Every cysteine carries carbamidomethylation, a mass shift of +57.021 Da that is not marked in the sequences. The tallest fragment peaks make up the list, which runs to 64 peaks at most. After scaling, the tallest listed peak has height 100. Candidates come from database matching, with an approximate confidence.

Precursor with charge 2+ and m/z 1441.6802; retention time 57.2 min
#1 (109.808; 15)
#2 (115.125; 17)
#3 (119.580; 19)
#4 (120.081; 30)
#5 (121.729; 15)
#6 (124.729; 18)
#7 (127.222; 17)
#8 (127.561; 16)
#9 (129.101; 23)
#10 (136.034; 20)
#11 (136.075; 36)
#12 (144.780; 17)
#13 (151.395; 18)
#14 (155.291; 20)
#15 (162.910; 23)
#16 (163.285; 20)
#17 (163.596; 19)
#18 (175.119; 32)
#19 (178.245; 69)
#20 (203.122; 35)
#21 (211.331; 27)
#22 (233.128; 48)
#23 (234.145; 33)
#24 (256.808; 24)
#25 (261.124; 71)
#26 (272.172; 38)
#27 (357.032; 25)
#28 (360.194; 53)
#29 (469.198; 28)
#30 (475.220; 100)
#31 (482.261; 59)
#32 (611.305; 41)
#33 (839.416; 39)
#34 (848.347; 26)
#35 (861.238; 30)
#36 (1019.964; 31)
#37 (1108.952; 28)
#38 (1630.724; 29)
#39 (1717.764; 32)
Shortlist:
1. MVFPYVDSLLSGQTNNNYDIETFSK | strong
Mods: none | Theoretical neutral mass: 2881.3480 Da | Mass error: -0.8 ppm | Explained intensity: 41% | Bond coverage: 6 of 24 | Observed mass: 2881.346 Da
Annotated peaks: internal PYVD 475.220, y4 482.261, internal PYV 360.194, y5 611.305, y7 839.416, imm. Y 136.075, a2 203.122, y2 234.145, y15 1717.764, imm. F 120.081, y14 1630.724, y1-H2O 129.101

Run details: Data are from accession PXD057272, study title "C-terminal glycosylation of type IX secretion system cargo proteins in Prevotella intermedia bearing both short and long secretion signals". The material is from Prevotella intermedia ATCC 25611 = DSM 20706. The sample: strain: ATCC 25611; medium: brain-heart infusion and tryptic soy broth with hemin, vitamin K and cysteine; time: 24 h growth. The enzyme used for digestion was trypsin. The measurements were made on Orbitrap Fusion Lumos.